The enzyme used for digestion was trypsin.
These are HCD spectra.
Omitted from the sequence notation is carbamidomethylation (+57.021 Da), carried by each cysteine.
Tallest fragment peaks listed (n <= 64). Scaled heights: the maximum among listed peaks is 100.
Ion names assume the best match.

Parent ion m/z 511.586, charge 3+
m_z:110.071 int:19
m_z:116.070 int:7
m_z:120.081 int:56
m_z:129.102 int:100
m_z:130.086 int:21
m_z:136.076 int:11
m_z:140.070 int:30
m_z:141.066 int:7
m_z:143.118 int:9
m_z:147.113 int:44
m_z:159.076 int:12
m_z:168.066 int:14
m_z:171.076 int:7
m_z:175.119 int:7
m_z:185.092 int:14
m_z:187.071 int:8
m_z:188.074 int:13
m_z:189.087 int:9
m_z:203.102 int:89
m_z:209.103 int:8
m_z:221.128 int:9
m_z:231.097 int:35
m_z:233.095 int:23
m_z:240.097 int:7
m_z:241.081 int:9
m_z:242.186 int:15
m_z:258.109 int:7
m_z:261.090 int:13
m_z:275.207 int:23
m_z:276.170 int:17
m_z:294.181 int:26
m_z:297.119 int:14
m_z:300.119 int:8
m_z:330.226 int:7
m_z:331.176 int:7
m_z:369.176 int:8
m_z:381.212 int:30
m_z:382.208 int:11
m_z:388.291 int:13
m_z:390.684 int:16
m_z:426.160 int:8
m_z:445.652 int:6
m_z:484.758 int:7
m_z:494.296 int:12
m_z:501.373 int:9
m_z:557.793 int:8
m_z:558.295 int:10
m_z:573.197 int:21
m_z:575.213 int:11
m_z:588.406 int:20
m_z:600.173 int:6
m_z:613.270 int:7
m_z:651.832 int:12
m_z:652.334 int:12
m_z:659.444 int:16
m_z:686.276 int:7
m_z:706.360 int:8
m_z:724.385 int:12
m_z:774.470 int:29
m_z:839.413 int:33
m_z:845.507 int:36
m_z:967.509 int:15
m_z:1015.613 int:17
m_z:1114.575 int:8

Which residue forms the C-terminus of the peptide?
K, lysine.

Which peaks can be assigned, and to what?
129.102 [y1-H2O] | 203.102 [a2] | 120.081 [imm(F)] | 147.113 [y1] | 231.097 [b2] | 839.413 [y7] | 381.212 [y3] | 294.181 [y2] | 130.086 [y1-NH3] | 276.170 [y2-H2O] | 967.509 [y8] | 652.334 [y11²⁺ iso1] | 724.385 [y6] | 494.296 [y4] | 651.832 [y11²⁺] | 558.295 [y9²⁺ iso1] | 300.119 [b3-H2O] | 1114.575 [y9] | 557.793 [y9²⁺]

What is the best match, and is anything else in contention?
TESTFKN(deam)TEISFK, 0.99

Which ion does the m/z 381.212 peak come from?
m/z 381.212: y3, the last 3 residues (SFK), charge 1+.

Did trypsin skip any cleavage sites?
1 found, after K6.

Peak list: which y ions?
y1, y2, y3, y4, y6, y7, y8, y9 and y11.